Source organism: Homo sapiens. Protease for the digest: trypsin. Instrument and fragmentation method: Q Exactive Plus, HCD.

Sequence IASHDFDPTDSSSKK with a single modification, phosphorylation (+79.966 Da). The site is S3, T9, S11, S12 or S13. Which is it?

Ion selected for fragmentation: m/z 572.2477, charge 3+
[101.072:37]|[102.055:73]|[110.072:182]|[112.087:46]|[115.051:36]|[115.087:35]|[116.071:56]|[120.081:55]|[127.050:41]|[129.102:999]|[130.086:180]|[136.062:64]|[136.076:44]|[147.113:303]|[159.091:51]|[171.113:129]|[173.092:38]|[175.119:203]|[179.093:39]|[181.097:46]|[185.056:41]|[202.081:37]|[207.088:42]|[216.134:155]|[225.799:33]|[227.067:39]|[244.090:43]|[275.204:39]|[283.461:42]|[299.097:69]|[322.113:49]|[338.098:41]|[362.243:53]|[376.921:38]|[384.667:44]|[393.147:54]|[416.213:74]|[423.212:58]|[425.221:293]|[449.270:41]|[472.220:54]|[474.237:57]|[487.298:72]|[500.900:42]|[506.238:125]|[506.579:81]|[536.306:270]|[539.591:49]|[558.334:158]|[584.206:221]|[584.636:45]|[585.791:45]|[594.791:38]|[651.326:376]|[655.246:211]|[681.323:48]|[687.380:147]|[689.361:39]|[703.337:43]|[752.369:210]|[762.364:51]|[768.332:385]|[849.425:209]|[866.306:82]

For y8++ at 425.221, y7 at 752.369 and y8 at 849.425, S3 gives a match and placement on T9 gives none. A modification at S3 accounts for y8++ at 425.221, y5 at 536.306 and y6 at 651.326, whereas one at S11 does not. The signal assigned to y8++ at 425.221, y5 at 536.306 and y6 at 651.326 is compatible with S3 and not with S12. With the modification at S3, the peptide reads IAS(ph)HDFDPTDSSSKK.

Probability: 99%
Assignments: [(147.11, "y1"), (275.20, "y2"), (362.24, "y3"), (449.27, "y4"), (536.31, "y5"), (651.33, "y6"), (752.37, "y7"), (849.43, "y8"), (425.22, "y8++"), (866.31, "b7"), (129.10, "y1-H2O"), (130.09, "y1-NH3"), (216.13, "y4-H2O++"), (416.21, "y8-H2O++"), (506.24, "b5-H3PO4"), (768.33, "b7-H3PO4"), (384.67, "b7-H3PO4++"), (539.59, "precursor-H3PO4+++"), (110.07, "immonium H"), (120.08, "immonium F")]